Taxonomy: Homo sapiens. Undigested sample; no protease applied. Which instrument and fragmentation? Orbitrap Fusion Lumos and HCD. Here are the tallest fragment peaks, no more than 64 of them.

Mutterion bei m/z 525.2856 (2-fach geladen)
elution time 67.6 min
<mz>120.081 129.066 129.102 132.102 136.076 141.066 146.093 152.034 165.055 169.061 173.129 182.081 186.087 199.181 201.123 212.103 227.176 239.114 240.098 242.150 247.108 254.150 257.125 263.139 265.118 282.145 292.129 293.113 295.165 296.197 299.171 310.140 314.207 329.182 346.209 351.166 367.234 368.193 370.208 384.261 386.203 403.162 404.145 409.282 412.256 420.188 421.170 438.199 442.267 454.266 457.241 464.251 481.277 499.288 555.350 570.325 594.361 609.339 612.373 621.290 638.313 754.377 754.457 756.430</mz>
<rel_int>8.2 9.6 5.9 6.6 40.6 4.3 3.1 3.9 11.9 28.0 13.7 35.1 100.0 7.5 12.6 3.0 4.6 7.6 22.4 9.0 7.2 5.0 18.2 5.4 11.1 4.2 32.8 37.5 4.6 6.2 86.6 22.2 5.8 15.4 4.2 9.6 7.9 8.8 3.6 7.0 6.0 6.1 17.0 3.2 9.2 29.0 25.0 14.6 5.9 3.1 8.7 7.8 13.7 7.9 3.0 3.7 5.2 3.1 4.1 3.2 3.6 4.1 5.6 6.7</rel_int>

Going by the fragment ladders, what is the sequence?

The precursor's neutral mass is 1048.557 Da, given m/z 525.2856 and charge 2+.

We read the y series from the C-terminus, starting from water plus a proton (19.018):
y1 182.081: +163.063 = Y
y2 310.140: +128.059 = Q
y3 438.199: +128.059 = Q
y5 638.313: +200.114 = a gap that fits L/I + S, or T + V (order open)
From the last y ion to the whole peptide (MH+): 411.25 = residues not identified by this step

The b-ion series, read from the N-terminus, with a start of 1.007 (one proton):
b2 186.087: +185.080 = a gap that fits A + N, or G + Q (order open)
b3 299.171: +113.084 = L/I
b4 412.256: +113.085 = L/I
b5 499.288: +87.032 = S
b6 612.373: +113.085 = L/I
Beyond the last b ion, up to the whole peptide (MH+, less water): 419.18 = residues not identified by this step

From these steps alone: <185.080>LLSLQQY. L is written for L/I.

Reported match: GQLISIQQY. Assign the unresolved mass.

GQ weighs 185.080, for the gap of 185.080.
Peptide mass: 1048.555 Da (calculated).

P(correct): 99%
Fragment matches:
186.087: b2
299.171: b3
136.076: Imm-Y
293.113: y2-17
182.081: y1
292.129: y2-18
420.188: y3-18
169.061: b2-17
421.170: y3-17
310.140: y2
257.125: internal-QQ
329.182: internal-SIQ
438.199: y3
173.129: internal-IS-28
481.277: b5-18
201.123: internal-IS
412.256: b4
242.150: internal-QL
457.241: internal-SIQQ
499.288: b5
199.181: internal-LI-28
384.261: a4
296.197: internal-LIS-18
442.267: internal-QLIS
314.207: internal-LIS
594.361: b6-18
227.176: internal-LI
282.145: b3-17
612.373: b6
370.208: internal-IQQ
638.313: y5
621.290: y5-17